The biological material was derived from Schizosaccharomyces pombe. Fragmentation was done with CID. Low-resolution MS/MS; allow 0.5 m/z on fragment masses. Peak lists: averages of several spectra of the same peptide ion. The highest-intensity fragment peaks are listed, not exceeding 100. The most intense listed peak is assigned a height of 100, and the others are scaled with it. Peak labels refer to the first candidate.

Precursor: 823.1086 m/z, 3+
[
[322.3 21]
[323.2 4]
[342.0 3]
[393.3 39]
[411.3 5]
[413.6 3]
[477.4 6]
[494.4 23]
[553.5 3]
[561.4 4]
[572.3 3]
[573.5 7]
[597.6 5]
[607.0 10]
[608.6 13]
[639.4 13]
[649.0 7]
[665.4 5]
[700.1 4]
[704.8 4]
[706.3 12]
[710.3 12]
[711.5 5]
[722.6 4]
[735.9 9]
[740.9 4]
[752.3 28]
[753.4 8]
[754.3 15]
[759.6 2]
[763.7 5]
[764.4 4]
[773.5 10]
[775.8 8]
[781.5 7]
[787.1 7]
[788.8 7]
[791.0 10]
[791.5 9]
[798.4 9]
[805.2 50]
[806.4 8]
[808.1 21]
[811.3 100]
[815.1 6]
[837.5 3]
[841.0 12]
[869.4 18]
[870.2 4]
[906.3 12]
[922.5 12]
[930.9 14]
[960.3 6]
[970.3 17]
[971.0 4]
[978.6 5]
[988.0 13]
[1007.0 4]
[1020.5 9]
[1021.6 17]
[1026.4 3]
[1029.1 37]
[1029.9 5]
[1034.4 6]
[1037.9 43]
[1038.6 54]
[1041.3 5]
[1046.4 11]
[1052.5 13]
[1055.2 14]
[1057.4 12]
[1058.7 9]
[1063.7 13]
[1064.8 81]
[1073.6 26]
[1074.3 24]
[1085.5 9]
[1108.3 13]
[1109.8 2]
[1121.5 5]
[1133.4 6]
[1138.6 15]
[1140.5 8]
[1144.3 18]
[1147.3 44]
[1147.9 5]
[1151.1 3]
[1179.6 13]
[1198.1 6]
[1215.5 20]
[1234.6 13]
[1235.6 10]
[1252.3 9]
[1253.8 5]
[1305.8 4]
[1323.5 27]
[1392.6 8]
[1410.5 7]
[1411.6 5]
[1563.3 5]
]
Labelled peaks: 322.3 -> y2 | 393.3 -> y3 | 411.3 -> b4 | 494.4 -> y4 | 561.4 -> b11-H2O++ | 608.6 -> y11++ | 639.4 -> b6 | 706.3 -> b14++ | 752.3 -> b7 | 753.4 -> b7 13C | 754.3 -> y6 | 791.0 -> b16-H2O++ | 869.4 -> y7 | 930.9 -> b18++ | 970.3 -> y8 | 978.6 -> b19-H2O++ | 988.0 -> b19++ | 1029.1 -> y19++ | 1037.9 -> b20++ | 1052.5 -> b10 | 1057.4 -> y9 | 1064.8 -> b21-H2O++ | 1073.6 -> b21++ | 1085.5 -> y20++ | 1144.3 -> y10 | 1147.3 -> b22++ | 1215.5 -> y11 | 1234.6 -> b12-H2O | 1235.6 -> b12-H2O 13C
Putative peptide: IAILDLLATQSIASSTDM[+15.9949]LTAFR
Match confidence: 99%
Competing matches: none found
Modifications: oxidation on M18
Elemental formula: C108H183N27O36S
Calculated mass: 2466.3040 Da
Bond coverage: 16 of 22
Protein: UDP-glucose:glycoprotein glucosyltransferase (gpt1, Q09140)
Species: Schizosaccharomyces pombe
Order taken from the database: I1-I3, D5-L6, A8-Q10, S11-I12